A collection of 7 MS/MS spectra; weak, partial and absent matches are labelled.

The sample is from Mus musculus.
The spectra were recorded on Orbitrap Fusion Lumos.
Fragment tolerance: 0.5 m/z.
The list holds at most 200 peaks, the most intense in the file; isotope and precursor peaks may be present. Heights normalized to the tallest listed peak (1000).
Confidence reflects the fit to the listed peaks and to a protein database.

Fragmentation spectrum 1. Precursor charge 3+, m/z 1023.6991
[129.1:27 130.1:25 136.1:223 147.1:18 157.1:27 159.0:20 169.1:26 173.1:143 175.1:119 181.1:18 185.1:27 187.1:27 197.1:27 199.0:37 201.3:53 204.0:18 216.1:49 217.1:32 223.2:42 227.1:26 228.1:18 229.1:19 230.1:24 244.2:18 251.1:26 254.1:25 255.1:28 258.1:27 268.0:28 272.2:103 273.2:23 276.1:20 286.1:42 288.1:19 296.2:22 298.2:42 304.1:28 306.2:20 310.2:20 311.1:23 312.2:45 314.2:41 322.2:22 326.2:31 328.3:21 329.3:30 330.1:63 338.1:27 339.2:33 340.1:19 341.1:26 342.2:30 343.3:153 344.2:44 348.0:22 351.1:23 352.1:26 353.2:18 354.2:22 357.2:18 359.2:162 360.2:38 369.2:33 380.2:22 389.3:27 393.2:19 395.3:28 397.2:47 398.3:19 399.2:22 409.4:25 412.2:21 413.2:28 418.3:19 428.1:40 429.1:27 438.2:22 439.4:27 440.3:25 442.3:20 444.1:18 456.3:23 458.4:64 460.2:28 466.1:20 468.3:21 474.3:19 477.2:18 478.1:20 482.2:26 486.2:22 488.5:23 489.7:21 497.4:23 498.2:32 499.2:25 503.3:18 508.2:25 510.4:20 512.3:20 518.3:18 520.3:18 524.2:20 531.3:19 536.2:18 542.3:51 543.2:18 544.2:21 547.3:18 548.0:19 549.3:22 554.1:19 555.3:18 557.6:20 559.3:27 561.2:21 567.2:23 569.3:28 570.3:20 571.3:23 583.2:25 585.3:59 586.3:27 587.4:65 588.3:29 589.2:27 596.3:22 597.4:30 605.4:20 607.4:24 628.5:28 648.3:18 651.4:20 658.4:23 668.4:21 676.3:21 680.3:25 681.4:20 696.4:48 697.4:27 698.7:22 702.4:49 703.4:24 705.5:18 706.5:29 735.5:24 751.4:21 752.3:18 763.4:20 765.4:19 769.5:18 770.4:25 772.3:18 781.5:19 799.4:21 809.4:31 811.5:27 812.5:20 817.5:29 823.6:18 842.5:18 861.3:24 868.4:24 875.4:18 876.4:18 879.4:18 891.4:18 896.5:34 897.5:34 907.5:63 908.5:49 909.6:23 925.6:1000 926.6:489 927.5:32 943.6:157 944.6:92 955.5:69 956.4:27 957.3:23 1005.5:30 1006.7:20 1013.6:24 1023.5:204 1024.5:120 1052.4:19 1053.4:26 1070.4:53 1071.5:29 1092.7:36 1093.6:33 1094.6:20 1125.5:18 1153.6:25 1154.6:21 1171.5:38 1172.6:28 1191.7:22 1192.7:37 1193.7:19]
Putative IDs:
1. SIS(+79.97)QSS(+79.97)TDSYSSAASYTDS(+79.97)SDDEVSPR	outside chance
2. SIS(+79.97)QSS(+79.97)TDSYSSAASYTDSS(+79.97)DDEVSPR	outside chance
3. SIS(+79.97)QSST(+79.97)DSYSSAASYTDS(+79.97)SDDEVSPR	outside chance
4. SIS(+79.97)QSSTDS(+79.97)YSSAASYTDS(+79.97)SDDEVSPR	outside chance
Peak annotations for the first candidate:
136.1: immonium Y
359.2: y(3)
173.1: a(2)
175.1: y(1)
272.2: y(2)
587.4: y(5)
201.3: b(2)
702.4: y(6)
360.2: y(3)+i
588.3: y(5)+i
817.5: y(7)
1053.4: b(9)
583.2: b(5)
868.4: b(8)-H3PO4
703.4: y(6)+i

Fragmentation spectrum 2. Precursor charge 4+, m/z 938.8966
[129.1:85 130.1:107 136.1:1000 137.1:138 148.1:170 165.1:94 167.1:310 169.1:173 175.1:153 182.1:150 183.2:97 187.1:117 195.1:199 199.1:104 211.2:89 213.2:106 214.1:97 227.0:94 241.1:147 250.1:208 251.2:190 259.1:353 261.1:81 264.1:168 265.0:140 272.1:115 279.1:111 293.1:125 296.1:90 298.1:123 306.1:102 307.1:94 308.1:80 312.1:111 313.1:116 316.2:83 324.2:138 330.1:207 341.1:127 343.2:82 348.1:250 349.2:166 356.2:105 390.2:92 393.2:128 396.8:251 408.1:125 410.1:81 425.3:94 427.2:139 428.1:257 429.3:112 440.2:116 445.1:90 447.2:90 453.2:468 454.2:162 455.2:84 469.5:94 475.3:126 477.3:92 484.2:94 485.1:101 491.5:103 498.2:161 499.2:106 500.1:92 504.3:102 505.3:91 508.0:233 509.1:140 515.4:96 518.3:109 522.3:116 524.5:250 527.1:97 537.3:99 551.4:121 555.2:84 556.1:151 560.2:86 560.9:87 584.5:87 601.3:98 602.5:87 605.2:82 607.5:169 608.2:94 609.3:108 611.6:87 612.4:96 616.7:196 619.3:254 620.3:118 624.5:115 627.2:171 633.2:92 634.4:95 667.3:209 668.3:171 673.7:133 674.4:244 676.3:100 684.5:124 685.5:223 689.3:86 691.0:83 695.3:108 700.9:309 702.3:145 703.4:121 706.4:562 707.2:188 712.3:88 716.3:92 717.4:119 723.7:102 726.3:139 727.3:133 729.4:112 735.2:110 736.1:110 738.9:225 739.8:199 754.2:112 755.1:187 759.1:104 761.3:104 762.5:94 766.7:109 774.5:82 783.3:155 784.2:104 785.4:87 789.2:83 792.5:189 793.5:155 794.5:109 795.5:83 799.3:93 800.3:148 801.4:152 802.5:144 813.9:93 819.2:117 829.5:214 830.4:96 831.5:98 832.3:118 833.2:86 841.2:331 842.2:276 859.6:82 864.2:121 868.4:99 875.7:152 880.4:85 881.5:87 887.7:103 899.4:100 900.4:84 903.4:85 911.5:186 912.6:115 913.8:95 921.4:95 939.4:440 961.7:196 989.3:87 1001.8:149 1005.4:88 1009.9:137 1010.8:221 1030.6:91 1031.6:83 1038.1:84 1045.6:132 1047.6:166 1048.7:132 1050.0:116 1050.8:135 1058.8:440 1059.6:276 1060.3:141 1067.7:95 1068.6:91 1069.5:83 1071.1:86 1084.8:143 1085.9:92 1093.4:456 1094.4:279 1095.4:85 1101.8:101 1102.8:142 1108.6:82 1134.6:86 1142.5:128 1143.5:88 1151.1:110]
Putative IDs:
1. T(+79.97)PS(+79.97)PPEEPS(+79.97)PLPS(+79.97)PTAS(+79.97)PNHTLAPASPAPVRPR	favoured
2. T(+79.97)PS(+79.97)PPEEPS(+79.97)PLPS(+79.97)PTASPNHT(+79.97)LAPASPAPVRPR	outside chance
3. T(+79.97)PS(+79.97)PPEEPS(+79.97)PLPSPT(+79.97)AS(+79.97)PNHTLAPASPAPVRPR	outside chance
Peak annotations for the first candidate:
706.4: y(20)(3+)
1093.4: b(19)-H3PO4(2+) or y(21)-H3PO4(2+)
1058.8: y(20)(2+)
841.2: y(16)(2+)
792.5: y(7)
1047.6: y(10)
175.1: y(1)
1048.7: y(10)+i
624.5: y(5)
279.1: b(2)

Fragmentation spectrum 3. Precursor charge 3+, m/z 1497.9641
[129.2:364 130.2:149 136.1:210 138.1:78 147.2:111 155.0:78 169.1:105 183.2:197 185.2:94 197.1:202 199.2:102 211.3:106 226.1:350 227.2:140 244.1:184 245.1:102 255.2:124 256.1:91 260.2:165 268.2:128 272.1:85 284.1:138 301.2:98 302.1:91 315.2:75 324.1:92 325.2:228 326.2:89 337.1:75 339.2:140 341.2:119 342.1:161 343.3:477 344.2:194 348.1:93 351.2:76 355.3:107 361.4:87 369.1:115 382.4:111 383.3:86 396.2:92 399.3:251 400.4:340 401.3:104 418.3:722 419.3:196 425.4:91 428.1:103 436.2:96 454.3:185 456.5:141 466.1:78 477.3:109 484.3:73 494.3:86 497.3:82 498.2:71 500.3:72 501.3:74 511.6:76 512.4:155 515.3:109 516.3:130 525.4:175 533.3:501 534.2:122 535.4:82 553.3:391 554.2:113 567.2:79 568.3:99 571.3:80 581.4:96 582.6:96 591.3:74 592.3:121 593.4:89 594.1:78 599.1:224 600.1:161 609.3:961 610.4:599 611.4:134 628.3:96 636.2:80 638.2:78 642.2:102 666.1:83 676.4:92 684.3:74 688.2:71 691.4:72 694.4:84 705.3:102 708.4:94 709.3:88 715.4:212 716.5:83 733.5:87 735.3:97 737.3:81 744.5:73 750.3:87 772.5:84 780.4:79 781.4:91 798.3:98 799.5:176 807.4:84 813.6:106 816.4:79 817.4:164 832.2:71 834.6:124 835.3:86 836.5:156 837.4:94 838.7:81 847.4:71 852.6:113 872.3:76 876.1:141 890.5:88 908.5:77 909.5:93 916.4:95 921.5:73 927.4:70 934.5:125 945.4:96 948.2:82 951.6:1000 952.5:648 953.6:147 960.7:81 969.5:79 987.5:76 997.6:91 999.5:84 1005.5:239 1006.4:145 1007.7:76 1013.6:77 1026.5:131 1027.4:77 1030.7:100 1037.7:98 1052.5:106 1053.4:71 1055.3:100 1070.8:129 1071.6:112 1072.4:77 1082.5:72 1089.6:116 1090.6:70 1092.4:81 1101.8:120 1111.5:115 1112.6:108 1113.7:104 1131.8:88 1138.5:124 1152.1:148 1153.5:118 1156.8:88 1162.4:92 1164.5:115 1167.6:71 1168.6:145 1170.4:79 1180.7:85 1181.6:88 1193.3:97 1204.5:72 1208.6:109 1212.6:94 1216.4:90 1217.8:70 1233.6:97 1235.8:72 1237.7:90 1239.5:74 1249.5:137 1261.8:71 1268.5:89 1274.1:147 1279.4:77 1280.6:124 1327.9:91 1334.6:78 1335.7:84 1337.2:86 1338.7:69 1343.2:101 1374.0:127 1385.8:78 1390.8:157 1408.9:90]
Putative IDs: not identified

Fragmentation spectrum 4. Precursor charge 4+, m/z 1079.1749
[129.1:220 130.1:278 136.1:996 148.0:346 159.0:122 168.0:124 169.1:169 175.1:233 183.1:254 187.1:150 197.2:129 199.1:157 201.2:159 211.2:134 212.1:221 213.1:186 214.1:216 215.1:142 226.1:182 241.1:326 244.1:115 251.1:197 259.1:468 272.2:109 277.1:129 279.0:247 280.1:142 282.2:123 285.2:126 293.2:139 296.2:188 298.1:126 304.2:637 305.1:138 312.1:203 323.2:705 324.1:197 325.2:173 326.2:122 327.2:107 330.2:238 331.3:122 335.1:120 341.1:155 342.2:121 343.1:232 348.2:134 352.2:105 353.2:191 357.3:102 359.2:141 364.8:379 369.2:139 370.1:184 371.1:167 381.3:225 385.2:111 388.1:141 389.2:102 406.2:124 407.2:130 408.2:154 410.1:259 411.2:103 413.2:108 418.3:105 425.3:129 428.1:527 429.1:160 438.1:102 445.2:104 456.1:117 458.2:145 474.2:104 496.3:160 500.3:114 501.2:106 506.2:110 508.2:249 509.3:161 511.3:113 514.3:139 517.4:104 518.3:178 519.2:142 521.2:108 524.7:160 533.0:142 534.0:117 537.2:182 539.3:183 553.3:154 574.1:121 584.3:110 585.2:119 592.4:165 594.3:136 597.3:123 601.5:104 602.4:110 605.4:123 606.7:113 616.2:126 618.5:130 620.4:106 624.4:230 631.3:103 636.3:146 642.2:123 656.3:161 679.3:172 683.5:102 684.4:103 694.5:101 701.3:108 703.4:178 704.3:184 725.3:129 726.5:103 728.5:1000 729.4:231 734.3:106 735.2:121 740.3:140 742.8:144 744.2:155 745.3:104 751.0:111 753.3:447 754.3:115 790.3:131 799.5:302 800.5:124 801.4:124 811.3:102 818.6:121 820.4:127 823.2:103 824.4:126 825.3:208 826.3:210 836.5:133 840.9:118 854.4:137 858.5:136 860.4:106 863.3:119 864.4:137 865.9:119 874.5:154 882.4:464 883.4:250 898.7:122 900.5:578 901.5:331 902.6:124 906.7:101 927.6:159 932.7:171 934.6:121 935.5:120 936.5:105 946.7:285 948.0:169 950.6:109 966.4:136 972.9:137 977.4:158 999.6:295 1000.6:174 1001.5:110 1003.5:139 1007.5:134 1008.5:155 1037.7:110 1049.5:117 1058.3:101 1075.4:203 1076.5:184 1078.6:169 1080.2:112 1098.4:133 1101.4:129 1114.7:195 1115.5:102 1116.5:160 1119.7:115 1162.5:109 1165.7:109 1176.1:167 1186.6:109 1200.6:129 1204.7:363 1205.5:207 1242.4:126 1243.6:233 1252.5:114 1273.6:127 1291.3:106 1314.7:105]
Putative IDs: unidentified

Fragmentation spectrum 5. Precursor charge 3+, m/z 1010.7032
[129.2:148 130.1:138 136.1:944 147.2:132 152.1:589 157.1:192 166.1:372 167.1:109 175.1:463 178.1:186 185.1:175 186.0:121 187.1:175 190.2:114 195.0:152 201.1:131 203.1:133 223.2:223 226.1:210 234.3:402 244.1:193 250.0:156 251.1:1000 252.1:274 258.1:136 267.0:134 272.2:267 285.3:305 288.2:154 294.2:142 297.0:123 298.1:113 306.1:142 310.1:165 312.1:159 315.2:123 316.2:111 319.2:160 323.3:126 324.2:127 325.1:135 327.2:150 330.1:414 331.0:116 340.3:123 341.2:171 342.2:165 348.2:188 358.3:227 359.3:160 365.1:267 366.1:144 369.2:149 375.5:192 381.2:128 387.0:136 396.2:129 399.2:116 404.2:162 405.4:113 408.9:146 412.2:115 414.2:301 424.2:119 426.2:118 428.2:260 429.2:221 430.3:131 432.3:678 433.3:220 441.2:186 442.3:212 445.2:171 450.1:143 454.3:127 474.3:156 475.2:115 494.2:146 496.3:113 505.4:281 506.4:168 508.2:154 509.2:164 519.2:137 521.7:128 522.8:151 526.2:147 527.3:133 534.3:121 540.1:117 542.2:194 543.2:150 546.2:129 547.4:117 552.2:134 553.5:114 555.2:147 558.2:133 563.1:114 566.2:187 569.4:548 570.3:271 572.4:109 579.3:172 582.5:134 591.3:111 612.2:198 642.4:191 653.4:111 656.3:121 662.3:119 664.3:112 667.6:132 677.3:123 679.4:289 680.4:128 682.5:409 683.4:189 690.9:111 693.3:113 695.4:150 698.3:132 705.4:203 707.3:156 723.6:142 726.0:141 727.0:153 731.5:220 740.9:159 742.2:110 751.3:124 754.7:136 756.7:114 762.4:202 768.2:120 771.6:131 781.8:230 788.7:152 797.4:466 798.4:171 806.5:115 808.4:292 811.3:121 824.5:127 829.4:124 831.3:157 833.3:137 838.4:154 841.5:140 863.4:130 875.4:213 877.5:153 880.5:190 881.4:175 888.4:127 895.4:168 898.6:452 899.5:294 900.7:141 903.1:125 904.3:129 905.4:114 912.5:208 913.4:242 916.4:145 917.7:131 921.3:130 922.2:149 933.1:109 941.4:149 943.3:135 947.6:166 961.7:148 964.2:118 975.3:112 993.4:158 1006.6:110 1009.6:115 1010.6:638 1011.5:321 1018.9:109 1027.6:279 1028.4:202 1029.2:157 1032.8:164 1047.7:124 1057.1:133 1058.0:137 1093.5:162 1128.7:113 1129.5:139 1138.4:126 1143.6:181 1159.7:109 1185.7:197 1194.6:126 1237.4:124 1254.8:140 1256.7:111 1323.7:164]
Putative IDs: none found

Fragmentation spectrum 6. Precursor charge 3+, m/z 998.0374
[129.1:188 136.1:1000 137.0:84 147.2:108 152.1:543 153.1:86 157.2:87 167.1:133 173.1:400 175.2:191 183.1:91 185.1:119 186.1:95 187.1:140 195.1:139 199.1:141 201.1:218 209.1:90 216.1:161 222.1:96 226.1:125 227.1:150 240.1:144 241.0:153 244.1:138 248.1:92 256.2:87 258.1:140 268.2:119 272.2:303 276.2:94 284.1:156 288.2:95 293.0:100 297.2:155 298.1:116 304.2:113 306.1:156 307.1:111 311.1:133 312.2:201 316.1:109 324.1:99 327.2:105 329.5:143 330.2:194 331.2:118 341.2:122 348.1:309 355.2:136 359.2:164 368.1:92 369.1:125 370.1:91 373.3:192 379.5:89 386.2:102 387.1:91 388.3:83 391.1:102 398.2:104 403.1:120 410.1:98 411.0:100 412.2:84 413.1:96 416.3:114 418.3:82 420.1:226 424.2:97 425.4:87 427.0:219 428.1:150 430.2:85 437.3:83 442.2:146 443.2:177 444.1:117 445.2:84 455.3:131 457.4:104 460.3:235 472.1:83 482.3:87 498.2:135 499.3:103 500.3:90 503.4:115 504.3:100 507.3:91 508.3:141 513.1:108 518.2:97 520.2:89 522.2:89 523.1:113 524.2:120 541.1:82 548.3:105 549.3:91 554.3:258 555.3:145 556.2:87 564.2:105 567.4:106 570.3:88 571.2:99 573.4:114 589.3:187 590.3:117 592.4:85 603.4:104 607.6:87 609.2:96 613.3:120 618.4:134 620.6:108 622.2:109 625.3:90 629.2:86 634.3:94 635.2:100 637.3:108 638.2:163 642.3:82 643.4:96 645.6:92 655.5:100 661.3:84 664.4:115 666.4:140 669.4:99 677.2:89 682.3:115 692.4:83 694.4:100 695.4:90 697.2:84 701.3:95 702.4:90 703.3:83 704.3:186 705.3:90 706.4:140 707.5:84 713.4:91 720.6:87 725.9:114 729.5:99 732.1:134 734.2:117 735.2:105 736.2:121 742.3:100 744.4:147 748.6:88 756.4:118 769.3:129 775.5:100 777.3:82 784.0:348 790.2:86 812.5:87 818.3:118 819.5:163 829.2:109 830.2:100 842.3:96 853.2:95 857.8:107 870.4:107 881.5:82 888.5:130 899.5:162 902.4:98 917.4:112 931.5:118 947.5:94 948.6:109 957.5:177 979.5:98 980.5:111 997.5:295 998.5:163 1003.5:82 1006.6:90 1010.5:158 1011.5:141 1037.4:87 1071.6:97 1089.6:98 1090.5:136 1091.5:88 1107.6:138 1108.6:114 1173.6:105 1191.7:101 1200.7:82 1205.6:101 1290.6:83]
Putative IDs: no confident match

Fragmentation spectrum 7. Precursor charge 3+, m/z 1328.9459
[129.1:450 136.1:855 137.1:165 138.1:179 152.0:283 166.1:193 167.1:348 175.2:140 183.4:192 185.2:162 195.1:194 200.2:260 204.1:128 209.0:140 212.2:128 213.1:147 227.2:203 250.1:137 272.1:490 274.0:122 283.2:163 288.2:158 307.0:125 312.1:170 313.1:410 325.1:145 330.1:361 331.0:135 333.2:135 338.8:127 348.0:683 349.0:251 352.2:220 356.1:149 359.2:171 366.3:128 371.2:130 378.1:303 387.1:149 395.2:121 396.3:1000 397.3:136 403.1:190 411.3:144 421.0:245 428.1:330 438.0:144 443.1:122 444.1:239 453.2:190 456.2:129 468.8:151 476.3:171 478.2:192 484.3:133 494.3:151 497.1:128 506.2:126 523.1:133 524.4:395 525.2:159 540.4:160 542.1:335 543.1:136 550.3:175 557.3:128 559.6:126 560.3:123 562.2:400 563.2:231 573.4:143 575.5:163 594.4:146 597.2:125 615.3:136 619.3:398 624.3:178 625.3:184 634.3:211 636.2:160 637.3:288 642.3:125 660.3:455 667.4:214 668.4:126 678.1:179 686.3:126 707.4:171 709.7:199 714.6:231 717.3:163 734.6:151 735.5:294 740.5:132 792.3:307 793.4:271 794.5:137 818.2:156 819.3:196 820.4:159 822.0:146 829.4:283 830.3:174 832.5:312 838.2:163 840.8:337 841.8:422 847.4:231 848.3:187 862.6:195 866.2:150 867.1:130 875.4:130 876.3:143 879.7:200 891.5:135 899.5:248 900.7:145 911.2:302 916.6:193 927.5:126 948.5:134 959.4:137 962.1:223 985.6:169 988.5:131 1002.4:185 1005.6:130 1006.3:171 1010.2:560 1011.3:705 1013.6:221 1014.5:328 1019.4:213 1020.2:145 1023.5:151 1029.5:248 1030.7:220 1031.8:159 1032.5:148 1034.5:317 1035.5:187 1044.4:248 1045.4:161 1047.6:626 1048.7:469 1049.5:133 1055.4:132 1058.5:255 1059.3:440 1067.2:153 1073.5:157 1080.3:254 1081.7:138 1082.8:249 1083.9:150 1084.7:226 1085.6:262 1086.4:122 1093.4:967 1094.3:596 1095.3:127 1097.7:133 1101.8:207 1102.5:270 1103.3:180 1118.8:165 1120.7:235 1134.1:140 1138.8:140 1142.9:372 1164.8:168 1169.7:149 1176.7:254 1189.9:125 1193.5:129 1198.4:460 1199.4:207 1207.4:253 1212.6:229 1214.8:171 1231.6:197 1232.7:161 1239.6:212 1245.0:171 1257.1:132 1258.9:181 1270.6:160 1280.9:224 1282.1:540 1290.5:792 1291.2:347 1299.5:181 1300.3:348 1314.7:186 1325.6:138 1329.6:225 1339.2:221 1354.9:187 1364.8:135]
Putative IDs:
1. IAKT(+79.97)PS(+79.97)PPEEPSPLPS(+79.97)PTAS(+79.97)PNHTLAPASPAPVRPR	outside chance
2. IAKT(+79.97)PS(+79.97)PPEEPS(+79.97)PLPSPTAS(+79.97)PNHTLAPASPAPVRPR	outside chance
3. IAKT(+79.97)PS(+79.97)PPEEPS(+79.97)PLPS(+79.97)PTASPNHTLAPASPAPVRPR	outside chance
4. IAKT(+79.97)PSPPEEPS(+79.97)PLPS(+79.97)PTAS(+79.97)PNHTLAPASPAPVRPR	outside chance
Peak annotations for the first candidate:
396.3: b(4)-H3PO4
1047.6: y(10)
1010.2: y(20)-H3PO4(2+) or y(19)(2+)
272.1: y(2)
1048.7: y(10)+i
660.3: b(6)-H3PO4
1059.3: y(20)(2+)
313.1: b(3)
524.4: y(10)(2+)
1142.9: y(21)(2+)
167.1: b(2)-H2O
792.3: y(7)
911.2: y(18)-H3PO4(2+)
1231.6: y(12)
624.3: y(5)
185.2: b(2)
1232.7: y(12)+i
494.3: b(4)
175.2: y(1)
397.3: b(4)-H3PO4+i